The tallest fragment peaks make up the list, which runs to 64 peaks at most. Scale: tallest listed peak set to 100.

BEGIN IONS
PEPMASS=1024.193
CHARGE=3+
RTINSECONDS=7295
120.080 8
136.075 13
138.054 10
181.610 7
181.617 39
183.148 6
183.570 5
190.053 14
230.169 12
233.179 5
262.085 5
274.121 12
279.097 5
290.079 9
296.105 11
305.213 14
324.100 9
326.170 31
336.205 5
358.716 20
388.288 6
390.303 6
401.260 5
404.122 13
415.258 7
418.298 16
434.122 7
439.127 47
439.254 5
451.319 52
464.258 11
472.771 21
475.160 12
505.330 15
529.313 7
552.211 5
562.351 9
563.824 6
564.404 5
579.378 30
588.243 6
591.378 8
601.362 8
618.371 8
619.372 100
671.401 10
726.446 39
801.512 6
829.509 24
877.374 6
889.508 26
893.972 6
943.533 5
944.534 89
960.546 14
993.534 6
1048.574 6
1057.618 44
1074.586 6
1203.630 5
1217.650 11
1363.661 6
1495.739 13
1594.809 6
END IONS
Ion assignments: 451.319 y1+ +K(+304.21); 579.378 y2+ +Q; 726.446 y3+ +F; 889.508 y4+ +Y; 960.546 y5+ +A; 1074.586 y6+ +N; 1203.630 y7+ +E; 1363.661 y8+ +C(+57.02); 418.298 b1+ +(+304.21)-L; 505.330 b2+ +S; 619.372 b3+ +N; 829.509 b5+ +PL; 944.534 b6+ +D; 1057.618 b7+ +I; 1217.650 b8+ +C(+57.02); 1495.739 b10+ +YD; 1594.809 b11+ +V; 562.351 y2-NH3+; 601.362 b3-H2O+; 390.303 a1+; 591.378 a3+; 801.512 a5+; 262.085 internal C(+57.02)E-CO; 274.121 internal IC(+57.02); 279.097 internal YD; 290.079 internal C(+57.02)E; 296.105 internal C(+57.02)Y-CO; 324.100 internal C(+57.02)Y; 326.170 internal PLD; 404.122 internal C(+57.02)EN; 439.127 internal C(+57.02)YD; 439.254 internal PLDI; 475.160 internal C(+57.02)ENA; 552.211 internal DIC(+57.02)Y; 120.080 imm. F; 136.075 imm. Y; 305.213 tag ion
Top hit: (+304.21)-LSNPLDIC(+57.02)YDVLC(+57.02)ENAYFQK(+304.21) - secure, 99%
Monoisotopic mass: 3069.5437 Da | Matched intensity: 75% | Observed mass: 3069.557 Da

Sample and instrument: Sample: Homo sapiens. Recorded for this sample: strain: RPE1; material: cells; tmt mix: wild type and Cdh1 mutant, barasertib and untreated. Proteolytic enzyme: trypsin. Data were collected with HCD fragmentation on Orbitrap Eclipse.